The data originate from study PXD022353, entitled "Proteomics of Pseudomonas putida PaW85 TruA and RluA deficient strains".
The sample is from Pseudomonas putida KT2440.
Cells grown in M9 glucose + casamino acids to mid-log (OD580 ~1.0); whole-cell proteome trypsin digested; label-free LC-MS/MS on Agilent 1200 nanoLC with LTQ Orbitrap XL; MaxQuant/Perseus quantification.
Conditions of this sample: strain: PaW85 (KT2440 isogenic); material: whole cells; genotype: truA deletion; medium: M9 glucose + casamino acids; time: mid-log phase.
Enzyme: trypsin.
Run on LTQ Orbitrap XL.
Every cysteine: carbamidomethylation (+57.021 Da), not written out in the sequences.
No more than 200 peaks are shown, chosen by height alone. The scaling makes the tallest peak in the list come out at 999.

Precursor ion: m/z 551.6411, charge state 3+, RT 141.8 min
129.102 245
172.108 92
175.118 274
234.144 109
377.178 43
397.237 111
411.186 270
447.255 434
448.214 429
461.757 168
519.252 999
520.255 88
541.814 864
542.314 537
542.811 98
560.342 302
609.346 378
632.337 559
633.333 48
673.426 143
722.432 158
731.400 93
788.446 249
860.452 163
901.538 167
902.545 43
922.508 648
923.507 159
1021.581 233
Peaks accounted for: 175.118 y1+, 377.178 y3+, 397.237 b8++, 448.214 y4+, 461.757 b9++, 519.252 y5+, 520.255 y5+ isotope, 609.346 b6+, 632.337 y6+, 722.432 b7+, 731.400 y7+, 860.452 y8+, 922.508 b9+, 923.507 b9+ isotope, 1021.581 b10+
ID: AVRPGQIAEVLAASDR
Estimated confidence: high, 99%
Alternatives: none in contention
Modified residues: none
Mass error: +0.5 ppm
Intensity explained: 56%
Cleavages seen: 9 of 15
From protein: Formimidoylglutamate deiminase (hutF, Q88CZ3)
Position in protein: 211-226
Precursor neutral mass: 1651.901 Da
Residues the ladder does not order: A1-Q6, S14-D15